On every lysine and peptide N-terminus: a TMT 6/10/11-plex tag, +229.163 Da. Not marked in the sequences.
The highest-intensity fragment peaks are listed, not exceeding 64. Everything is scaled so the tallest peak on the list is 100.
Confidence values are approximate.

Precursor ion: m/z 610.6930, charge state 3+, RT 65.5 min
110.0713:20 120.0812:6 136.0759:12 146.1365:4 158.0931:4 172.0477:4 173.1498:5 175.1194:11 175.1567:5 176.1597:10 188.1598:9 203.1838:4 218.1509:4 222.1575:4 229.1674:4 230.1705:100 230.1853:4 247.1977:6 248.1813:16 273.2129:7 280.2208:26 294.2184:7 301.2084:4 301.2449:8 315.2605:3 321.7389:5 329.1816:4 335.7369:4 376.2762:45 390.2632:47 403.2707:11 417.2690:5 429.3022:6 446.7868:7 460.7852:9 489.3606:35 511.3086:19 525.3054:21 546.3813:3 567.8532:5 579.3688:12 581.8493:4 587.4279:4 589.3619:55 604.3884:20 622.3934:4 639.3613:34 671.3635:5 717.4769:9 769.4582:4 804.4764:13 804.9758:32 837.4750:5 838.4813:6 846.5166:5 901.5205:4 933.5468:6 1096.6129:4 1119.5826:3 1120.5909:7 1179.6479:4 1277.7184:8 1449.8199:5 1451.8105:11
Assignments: {"376.28": "y_1 +K", "489.36": "y_2 +I", "604.39": "y_3 +D", "717.48": "y_4 +I", "846.52": "y_5 +E", "933.55": "y_6 +S", "1096.61": "y_7 +Y", "587.43": "b_1 +K", "294.22": "b_1 2+", "671.36": "b_7 2+", "1179.65": "y_8-CH4SO", "1277.72": "b_7-CH4SO", "589.36": "parent-CH4SO 3+", "136.08": "imm. Y", "230.17": "whole tag"}
Candidate sequences:
* KM(ox)YSEIDIK | 99%
Modified residues: oxidation on M2
Formula: C74[13C]12H143N14[15N]3O23S
Matched intensity: 41%
Bond coverage: 8 of 8
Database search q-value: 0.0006
Source protein: 116 kDa U5 small nuclear ribonucleoprotein component (EFTUD2, Q15029)
Precursor neutral mass: 1829.057 Da
Order not fixed by the main ion series: none

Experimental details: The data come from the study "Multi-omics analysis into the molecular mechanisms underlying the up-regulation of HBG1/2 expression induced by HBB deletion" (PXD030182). The sample was sourced from Homo sapiens. Conditions of this sample: strain: HUDEP2; material: cells; mixed conditions: wild type and HBB knockout. Peptides were generated by digestion with trypsin. Mass spectrometer: LTQ Orbitrap. Fragmentation method: HCD.